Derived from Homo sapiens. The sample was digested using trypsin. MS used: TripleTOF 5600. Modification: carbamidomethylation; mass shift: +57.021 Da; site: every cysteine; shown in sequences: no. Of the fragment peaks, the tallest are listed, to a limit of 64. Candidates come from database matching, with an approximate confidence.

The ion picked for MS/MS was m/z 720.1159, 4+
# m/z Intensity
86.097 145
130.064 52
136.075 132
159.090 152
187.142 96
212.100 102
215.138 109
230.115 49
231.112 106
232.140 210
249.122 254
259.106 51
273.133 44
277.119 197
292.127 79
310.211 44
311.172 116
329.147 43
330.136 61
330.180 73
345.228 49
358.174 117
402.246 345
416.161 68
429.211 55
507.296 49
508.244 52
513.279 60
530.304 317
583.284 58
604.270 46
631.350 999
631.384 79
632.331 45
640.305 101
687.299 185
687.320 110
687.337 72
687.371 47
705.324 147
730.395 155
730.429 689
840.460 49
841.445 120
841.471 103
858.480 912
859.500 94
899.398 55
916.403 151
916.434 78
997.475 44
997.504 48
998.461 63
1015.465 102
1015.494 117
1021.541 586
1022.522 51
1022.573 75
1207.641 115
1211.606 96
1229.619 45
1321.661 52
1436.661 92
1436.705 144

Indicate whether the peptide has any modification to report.
None to report.

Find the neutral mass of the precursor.
Result 2876.434 Da; calc: (m/z − 1.00728) × 4.

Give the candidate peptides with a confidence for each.
EFVGGNTPNVLTLVDNWYQVTQGIGR
Chance of being right: 0.99

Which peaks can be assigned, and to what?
[(232.140, "y(2)"), (345.228, "y(3)"), (402.246, "y(4)"), (530.304, "y(5)"), (631.350, "y(6)"), (730.429, "y(7)"), (858.480, "y(8)"), (1021.541, "y(9)"), (1207.641, "y(10)"), (1321.661, "y(11)"), (1436.705, "y(12)"), (277.119, "b(2)"), (604.270, "b(6)"), (705.324, "b(7)"), (916.403, "b(9)"), (1015.494, "b(10)"), (1229.619, "b(12)"), (513.279, "y(5)-NH3"), (840.460, "y(8)-H2O"), (841.445, "y(8)-NH3"), (259.106, "b(2)-H2O"), (358.174, "b(3)-H2O"), (687.299, "b(7)-H2O"), (899.398, "b(9)-NH3"), (997.475, "b(10)-H2O"), (998.461, "b(10)-NH3"), (1211.606, "b(12)-H2O"), (249.122, "a(2)"), (187.142, "internal LT-CO"), (215.138, "internal LT"), (230.115, "internal TQ"), (292.127, "internal YQ"), (311.172, "internal PNV"), (329.147, "internal VDN"), (86.097, "imm(L/I)"), (136.075, "imm(Y)"), (159.090, "imm(W)")]

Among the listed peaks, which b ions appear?
b2, b6, b7, b9, b10 and b12.

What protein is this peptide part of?
Apolipoprotein L2 (APOL2, Q9BQE5), residues 197 to 222.

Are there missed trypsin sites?
Zero missed sites.